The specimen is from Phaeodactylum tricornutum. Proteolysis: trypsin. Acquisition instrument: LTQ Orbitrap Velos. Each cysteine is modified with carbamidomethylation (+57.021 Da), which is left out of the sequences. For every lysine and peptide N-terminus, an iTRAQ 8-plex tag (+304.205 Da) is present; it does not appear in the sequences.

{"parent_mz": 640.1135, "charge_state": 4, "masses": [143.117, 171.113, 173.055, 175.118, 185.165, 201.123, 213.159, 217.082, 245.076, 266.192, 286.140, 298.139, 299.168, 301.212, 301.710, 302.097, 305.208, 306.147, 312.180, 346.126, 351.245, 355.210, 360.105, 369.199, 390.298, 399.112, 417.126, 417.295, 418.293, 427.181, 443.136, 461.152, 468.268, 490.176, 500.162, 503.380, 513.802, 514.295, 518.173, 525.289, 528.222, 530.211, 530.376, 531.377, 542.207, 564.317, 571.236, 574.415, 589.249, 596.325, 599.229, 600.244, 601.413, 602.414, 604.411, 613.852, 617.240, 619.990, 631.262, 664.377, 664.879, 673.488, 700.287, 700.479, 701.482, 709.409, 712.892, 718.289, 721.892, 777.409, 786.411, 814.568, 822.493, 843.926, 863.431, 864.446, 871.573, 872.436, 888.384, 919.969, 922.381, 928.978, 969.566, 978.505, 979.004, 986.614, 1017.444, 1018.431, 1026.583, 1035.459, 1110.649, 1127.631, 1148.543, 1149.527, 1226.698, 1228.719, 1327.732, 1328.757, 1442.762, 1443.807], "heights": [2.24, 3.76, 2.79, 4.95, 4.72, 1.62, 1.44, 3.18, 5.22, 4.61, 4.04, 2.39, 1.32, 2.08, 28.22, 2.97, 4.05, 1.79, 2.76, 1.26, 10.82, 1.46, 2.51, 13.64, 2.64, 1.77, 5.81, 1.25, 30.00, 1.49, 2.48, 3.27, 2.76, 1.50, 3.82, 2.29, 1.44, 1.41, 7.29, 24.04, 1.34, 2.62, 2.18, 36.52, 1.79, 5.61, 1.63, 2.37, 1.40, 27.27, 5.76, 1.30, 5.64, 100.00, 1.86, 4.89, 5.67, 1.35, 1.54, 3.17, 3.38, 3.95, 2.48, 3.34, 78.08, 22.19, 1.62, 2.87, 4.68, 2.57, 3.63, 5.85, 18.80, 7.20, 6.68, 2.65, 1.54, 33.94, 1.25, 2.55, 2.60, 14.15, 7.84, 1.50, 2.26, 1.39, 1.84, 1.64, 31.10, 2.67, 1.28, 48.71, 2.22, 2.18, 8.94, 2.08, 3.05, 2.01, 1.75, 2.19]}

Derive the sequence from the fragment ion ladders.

A neutral mass of 2556.425 Da follows from the precursor at m/z 640.1135 with charge 4+.

The y ladder begins at 19.018 (water plus a proton) and is read from the C-terminus:
y1 175.118: +156.100 = R
y2 312.180: +137.062 = H
y3 369.199: +57.019 = G
y4 468.268: +99.069 = V
y5 525.289: +57.021 = G
y6 596.325: +71.036 = A
y7 709.409: +113.084 = L/I
y8 822.493: +113.084 = L/I
y9 969.566: +147.073 = F
y10 1026.583: +57.017 = G
y11 1127.631: +101.048 = T
y12 1226.698: +99.067 = V
y13 1327.732: +101.034 = T
y14 1442.762: +115.030 = D
Final y -> MH+: 1114.67 = a gap, left open

Series: b; read from: N-terminus; start: a proton (1.007):
b1 418.293: +417.286 = L/I with the terminal +304.21
b2 531.377: +113.084 = L/I
b3 602.414: +71.037 = A
b4 701.482: +99.068 = V
b5 814.568: +113.086 = L/I
b7 986.614: +172.046 = perhaps D + G (order unknown)

b 986.614 plus y 1442.762 differs from the neutral mass plus two protons by 129.06 = E

Result: LLAVL<172.046>EDTVTGFLLAGVGHR, incomplete where a mass is shown. L = Leu or Ile.

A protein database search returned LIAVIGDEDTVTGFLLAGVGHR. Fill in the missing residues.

172.046: GD, 172.048 by calculation
Peptide mass: 2556.422 Da (calculated).

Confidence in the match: 99%
Labelled peaks: 175.118: y1, 312.180: y2, 369.199: y3, 468.268: y4, 525.289: y5, 596.325: y6, 709.409: y7, 355.210: y7 2+, 822.493: y8, 969.566: y9, 1026.583: y10, 513.802: y10 2+, 1127.631: y11, 564.317: y11 2+, 1226.698: y12, 613.852: y12 2+, 1327.732: y13, 664.377: y13 2+, 1442.762: y14, 721.892: y14 2+, 786.411: y15 2+, 843.926: y16 2+, 872.436: y17 2+, 928.978: y18 2+, 978.505: y19 2+, 418.293: b1, 531.377: b2, 602.414: b3, 701.482: b4, 814.568: b5, 986.614: b7, 712.892: y14-H2O 2+, 777.409: y15-H2O 2+, 863.431: y17-H2O 2+, 919.969: y18-H2O 2+, 390.298: a1, 503.380: a2, 574.415: a3, 673.488: a4, 143.117: internal AV-CO, 171.113: internal AV, 173.055: internal GD, 185.165: internal VI-CO, 201.123: internal TV, 213.159: internal VI, 217.082: internal DT, 245.076: internal DE, 286.140: internal IGD, 302.097: internal GDE, 306.147: internal TGF, 346.126: internal EDT, 360.105: internal DED, 417.126: internal GDED, 461.152: internal DEDT, 664.879: y13 2+ 13C, 979.004: y19 2+ 13C